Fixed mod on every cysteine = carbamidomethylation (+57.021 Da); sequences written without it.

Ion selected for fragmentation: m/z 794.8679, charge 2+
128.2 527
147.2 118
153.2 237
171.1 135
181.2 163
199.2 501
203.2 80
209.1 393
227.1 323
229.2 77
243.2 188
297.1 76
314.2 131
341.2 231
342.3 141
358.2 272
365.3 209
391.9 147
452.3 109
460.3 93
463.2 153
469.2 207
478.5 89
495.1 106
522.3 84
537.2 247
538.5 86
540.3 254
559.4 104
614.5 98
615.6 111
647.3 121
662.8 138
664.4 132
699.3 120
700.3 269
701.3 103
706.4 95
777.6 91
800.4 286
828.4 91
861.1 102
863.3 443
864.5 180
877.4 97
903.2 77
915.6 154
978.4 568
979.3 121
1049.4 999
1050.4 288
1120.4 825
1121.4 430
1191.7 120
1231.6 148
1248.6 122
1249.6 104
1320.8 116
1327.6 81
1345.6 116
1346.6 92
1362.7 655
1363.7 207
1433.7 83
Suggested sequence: [Acetyl]-LANQAADYYGDAFK
Match confidence: 65%
Observed mass: 1587.721 Da
What each peak is:
a1+	128.2
y1+	147.2
a2+	199.2
b2-H2O+	209.1
b2+	227.1
b3+	341.2
y3+	365.3
b4-NH3+	452.3
y4-NH3+	463.2
b4+	469.2
b5-H2O+	522.3
y5+	537.2
b5+	540.3
y6+	700.3
y6+ isotope	701.3
y7+	863.3
y7+ isotope	864.5
y8+	978.4
y8+ isotope	979.3
y9+	1049.4
y9+ isotope	1050.4
y10+	1120.4
y10+ isotope	1121.4
y11-NH3+	1231.6
y11+	1248.6
y11+ isotope	1249.6
y12-NH3+	1345.6
y12-NH3+ isotope	1346.6
y12+	1362.7
y12+ isotope	1363.7
y13+	1433.7

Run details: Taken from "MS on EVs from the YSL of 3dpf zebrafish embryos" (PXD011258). The sample comes from Danio rerio. Sample details: material: extracellular vesicles. Digested with trypsin. Mass spectrometer: LTQ Orbitrap. Fragmentation method: HCD. Fragment tolerance: 0.5 m/z.